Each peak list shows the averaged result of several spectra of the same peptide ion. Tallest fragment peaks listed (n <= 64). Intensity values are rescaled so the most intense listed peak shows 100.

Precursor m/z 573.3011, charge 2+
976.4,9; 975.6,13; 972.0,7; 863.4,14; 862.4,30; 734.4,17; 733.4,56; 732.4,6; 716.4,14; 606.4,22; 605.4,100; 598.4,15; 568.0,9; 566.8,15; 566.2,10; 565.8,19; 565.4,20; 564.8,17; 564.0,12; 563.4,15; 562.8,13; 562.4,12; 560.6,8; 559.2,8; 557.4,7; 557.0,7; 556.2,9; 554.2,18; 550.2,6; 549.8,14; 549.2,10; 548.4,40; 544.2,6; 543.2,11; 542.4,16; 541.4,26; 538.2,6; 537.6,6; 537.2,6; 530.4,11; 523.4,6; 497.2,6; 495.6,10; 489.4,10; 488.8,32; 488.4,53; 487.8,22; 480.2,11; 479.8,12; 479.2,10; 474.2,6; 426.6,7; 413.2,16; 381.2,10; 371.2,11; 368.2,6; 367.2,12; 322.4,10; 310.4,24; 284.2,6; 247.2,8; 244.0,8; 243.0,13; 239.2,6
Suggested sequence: AVLEQGPEFR
Confidence: 0.99
Calculated monoisotopic mass: 1144.5877 Da
Cleavages seen: 6 of 9
Order taken from the database: A1-V2, P7-E8, F9-R10
Fragment ions: 322.4 is y2 | 548.4 is y4 | 605.4 is y5 | 733.4 is y6 | 862.4 is y7 | 975.6 is y8 | 488.4 is y8++ | 284.2 is b3 | 413.2 is b4 | 541.4 is b5 | 598.4 is b6 | 716.4 is y6-NH3 | 523.4 is b5-H2O | 606.4 is y5 13C | 734.4 is y6 13C | 863.4 is y7 13C | 976.4 is y8 13C

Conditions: Organism: Danio rerio. Dissociation method: CID. Low-resolution MS/MS; allow 0.5 m/z on fragment masses.